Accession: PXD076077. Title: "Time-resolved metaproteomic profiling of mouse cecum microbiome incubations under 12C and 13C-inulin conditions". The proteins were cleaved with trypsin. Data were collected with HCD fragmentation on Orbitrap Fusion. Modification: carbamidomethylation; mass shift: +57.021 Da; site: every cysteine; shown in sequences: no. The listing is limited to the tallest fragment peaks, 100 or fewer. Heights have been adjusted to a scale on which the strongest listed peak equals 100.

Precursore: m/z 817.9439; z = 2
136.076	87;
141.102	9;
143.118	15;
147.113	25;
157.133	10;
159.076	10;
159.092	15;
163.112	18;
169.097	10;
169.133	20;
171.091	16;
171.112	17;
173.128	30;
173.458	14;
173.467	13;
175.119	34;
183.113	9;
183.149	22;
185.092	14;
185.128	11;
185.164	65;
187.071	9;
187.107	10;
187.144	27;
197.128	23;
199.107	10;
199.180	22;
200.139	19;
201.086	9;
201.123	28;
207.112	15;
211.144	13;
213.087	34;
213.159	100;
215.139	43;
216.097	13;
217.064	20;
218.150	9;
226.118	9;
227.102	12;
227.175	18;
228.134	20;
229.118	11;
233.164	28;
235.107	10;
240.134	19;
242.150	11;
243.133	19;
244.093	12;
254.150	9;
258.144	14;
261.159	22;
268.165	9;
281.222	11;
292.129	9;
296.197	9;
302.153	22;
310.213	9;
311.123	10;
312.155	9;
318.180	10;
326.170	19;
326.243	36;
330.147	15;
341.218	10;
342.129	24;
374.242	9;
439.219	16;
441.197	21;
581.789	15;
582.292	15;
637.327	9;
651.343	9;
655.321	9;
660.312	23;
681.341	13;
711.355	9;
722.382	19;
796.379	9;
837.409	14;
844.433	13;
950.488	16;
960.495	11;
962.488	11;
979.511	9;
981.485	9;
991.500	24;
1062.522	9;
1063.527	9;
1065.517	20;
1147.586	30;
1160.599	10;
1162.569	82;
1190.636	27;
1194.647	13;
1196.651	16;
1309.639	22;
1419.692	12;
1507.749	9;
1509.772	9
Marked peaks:
147.113 → y1 +K
651.343 → y6
722.382 → y7 +A
837.409 → y8 +D
950.488 → y9 +L
1065.517 → y10 +D
1162.569 → y11 +P
581.789 → y11++
1309.639 → y12 +F
655.321 → y12++
213.159 → b2 +VL
326.243 → b3 +I
185.164 → a2
244.093 → int. DAG
326.170 → int. PDL
374.242 → int. LIF
441.197 → int. PDLD
136.076 → Y immonium
582.292 → y11++ isotope
Best hit: VLIFPDLDAGNIGYK, probability 98%
Molecular formula: C77H119N17O22; Matched intensity: 32%; Bond coverage: 9 of 14; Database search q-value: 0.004; Termini: one end was not made by the enzyme